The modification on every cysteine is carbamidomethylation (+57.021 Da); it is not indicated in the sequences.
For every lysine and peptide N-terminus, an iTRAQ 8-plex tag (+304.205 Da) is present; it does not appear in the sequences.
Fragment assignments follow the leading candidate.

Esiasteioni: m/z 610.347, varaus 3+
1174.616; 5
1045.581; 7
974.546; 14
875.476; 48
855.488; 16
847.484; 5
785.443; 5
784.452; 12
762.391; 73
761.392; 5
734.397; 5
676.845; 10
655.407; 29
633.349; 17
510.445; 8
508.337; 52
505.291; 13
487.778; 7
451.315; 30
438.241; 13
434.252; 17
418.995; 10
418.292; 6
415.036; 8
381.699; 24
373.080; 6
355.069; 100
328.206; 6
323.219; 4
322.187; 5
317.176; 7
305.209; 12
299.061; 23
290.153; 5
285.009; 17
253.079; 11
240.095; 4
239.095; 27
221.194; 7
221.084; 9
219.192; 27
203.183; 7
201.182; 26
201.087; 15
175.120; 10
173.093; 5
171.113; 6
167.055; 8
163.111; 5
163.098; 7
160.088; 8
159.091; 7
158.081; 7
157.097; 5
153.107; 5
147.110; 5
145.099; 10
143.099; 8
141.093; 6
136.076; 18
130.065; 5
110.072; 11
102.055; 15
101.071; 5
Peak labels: 762.391: b4 | 508.337: y2 | 875.476: b5 | 451.315: y1 | 655.407: y3 | 434.252: b1 | 633.349: b3 | 855.488: y5 | 102.055: imm(E) | 974.546: b6 | 505.291: b2 | 784.452: y4 | 305.209: tag ion | 1045.581: b7 | 328.206: y3^2 | 101.071: imm(Q) | 734.397: a4 | 847.484: a5 | 1174.616: b8
Possible identities:
1. EAQELVAEFGK (confident, 99%)
Molecular formula: C68[13C]14H133N19[15N]2O25 | Intensity explained: 42% | Bonds covered: 10 of 10 | Protein match: Cytochrome P450 2L1 (C7M84_012170, A0A423T007) | Position in protein: 564-574 | Neutral mass: 1828.019 Da | Order taken from the database: none

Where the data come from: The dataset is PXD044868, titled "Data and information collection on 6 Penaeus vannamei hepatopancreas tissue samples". Organism of origin: Penaeus vannamei. Sample conditions: material: hepatopancreas; treatment: white spot syndrome virus infection; time: 12 h post infection. The digesting enzyme was trypsin. MS used: Q Exactive HF.